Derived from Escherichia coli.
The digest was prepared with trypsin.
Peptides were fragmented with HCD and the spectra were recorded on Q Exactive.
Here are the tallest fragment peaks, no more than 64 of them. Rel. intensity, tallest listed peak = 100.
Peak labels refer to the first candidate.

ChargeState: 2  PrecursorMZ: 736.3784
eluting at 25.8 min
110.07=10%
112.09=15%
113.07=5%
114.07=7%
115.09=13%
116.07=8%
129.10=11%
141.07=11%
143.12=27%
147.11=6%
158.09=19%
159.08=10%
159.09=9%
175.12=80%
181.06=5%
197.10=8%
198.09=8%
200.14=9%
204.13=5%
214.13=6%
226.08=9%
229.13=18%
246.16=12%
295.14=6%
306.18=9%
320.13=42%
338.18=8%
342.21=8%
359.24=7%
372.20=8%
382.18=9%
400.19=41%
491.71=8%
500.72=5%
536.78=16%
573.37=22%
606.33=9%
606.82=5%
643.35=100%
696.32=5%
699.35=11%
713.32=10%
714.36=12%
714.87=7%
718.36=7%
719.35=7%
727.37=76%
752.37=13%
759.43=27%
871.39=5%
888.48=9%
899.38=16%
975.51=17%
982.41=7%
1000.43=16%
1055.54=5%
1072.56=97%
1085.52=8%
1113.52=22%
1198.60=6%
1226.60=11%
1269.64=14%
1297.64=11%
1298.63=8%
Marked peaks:
mz,ion
175.12,y1+
246.16,y2+
359.24,y3+
573.37,y5+
759.43,y7+
888.48,y8+
975.51,y9+
1072.56,y10+
536.78,y10++
643.35,y12++
400.19,b3+
713.32,b6+
899.38,b8+
1000.43,b9+
500.72,b9++
1113.52,b10+
1226.60,b11+
1297.64,b12+
158.09,y1-NH3+
229.13,y2-NH3+
342.21,y3-NH3+
1055.54,y10-NH3+
226.08,b2-H2O+
382.18,b3-H2O+
982.41,b9-H2O+
491.71,b9-H2O++
159.08,a1+
372.20,a3+
871.39,a8+
1085.52,a10+
1198.60,a11+
1269.64,a12+
727.37,precursor-H2O++
214.13,GR internal
112.09,immonium R-NH3
Matches:
- (cam)-EGRPSEGETLIAR (more likely than not)
- E(cam)GRPSEGETLIAR (less likely)
The site of the modification is ambiguous.